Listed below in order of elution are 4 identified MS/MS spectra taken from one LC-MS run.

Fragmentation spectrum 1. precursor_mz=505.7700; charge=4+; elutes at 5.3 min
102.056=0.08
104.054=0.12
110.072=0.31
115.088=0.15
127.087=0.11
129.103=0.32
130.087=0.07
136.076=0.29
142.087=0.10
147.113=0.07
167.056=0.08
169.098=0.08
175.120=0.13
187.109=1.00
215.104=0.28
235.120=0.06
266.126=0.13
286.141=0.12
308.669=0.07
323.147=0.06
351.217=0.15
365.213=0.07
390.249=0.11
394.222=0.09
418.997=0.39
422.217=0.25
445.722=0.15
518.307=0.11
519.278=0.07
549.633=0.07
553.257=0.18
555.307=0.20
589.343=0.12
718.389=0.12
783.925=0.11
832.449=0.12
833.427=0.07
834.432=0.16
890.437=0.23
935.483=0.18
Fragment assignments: 187.109 a2; 129.103 y1-H2O; 110.072 H immonium; 215.104 b2; 555.307 y14 3+; 935.483 y8; 834.432 y7; 286.141 b3; 832.449 y14 2+; 783.925 y13 2+; 102.056 E immonium; 130.087 y1-NH3; 519.278 int PHRQ; 147.113 y1
Possible identities:
* DVAAPHRQPLTSSERIDK, probability 90%
Taxon: Homo sapiens; Observed mass: 2019.051 Da

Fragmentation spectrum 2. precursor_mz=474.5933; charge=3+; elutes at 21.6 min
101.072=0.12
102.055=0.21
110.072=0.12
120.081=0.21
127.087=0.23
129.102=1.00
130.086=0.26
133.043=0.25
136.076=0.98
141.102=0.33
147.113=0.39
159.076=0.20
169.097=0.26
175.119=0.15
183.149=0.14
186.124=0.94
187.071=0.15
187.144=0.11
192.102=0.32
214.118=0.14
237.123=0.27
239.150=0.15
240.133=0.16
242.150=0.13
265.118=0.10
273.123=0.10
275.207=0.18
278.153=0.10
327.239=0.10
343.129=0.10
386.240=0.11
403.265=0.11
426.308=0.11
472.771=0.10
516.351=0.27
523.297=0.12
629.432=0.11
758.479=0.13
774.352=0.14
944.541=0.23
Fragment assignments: 129.102 y1-H2O; 136.076 Y immonium; 186.124 a2; 147.113 y1; 516.351 y4; 237.123 int YT-CO; 130.086 y1-NH3; 944.541 y8; 102.055 E immonium; 159.076 int TG; 275.207 y2; 187.071 int GE; 214.118 b2; 242.150 int LQ; 758.479 y6; 523.297 y9 2+; 101.072 Q immonium; 403.265 y3; 629.432 y5; 386.240 y3-NH3; 472.771 y8 2+; 265.118 int YT
Possible identities:
* NVYTGEEILQKK, probability 99%
Taxon: Homo sapiens; Observed mass: 1420.758 Da

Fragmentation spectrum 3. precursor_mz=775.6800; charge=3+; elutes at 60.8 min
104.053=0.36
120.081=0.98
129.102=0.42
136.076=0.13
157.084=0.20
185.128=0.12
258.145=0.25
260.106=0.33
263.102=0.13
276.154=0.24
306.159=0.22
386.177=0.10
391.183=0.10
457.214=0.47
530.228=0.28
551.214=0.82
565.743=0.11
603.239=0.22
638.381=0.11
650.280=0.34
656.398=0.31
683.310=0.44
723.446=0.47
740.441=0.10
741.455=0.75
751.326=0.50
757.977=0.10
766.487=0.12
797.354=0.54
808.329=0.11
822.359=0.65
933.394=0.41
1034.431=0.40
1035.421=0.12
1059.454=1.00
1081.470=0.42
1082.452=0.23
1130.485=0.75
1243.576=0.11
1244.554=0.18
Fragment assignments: 1059.454 b10; 120.081 F immonium; 551.214 y4; 1130.485 b11; 822.359 y7; 797.354 b8; 751.326 y6; 457.214 b4; 683.310 b6; 129.102 y1-H2O; 1081.470 y9; 933.394 y8-NH3; 104.053 M immonium; 650.280 y5; 260.106 int MQ; 530.228 b10 2+; 258.145 y2-H2O; 276.154 y2; 603.239 int PEGGFD; 263.102 int FD; 185.128 int AI; 1243.576 b12; 565.743 b11 2+; 386.177 b3; 391.183 y3
Possible identities:
* NRDAPEGGFDAIMQATVC(cam)DEK with an M+1 precursor, probability 90%
Taxon: Homo sapiens; Observed mass: 2324.018 Da (M+1 peak)

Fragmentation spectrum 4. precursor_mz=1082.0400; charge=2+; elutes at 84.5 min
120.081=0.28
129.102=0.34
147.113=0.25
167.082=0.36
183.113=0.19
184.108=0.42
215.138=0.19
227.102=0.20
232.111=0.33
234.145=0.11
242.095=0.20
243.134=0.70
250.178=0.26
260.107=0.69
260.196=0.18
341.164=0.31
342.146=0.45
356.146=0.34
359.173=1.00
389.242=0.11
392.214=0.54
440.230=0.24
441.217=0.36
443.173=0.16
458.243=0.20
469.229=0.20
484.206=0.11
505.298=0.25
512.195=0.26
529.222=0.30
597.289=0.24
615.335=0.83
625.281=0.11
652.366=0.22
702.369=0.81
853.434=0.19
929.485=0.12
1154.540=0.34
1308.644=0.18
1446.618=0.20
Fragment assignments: 359.173 b3; 615.335 y5; 702.369 y6; 243.134 int LE; 260.107 b2; 342.146 b3-NH3; 441.217 b4-NH3; 356.146 int PEE; 129.102 y1-H2O; 232.111 a2; 341.164 b3-H2O; 120.081 F immonium; 147.113 y1; 440.230 b4-H2O; 458.243 b4; 242.095 b2-H2O; 227.102 int PE; 469.229 int PEEL; 215.138 int LE-CO; 260.196 y2; 929.485 y8; 389.242 y3
Possible identities:
* QMVVLEEEFQNISPEELK with an M+1 precursor, probability 90%
Taxon: Homo sapiens; Observed mass: 2162.065 Da (M+1 peak)

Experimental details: The sample was prepared from Homo sapiens. Sample conditions: material: PBMC culture supernatant; treatment: inflammatory stimulation plus dexamethasone; method: Q Exactive LC-MS/MS. For digestion, trypsin was used. For these spectra the fragmentation method was HCD.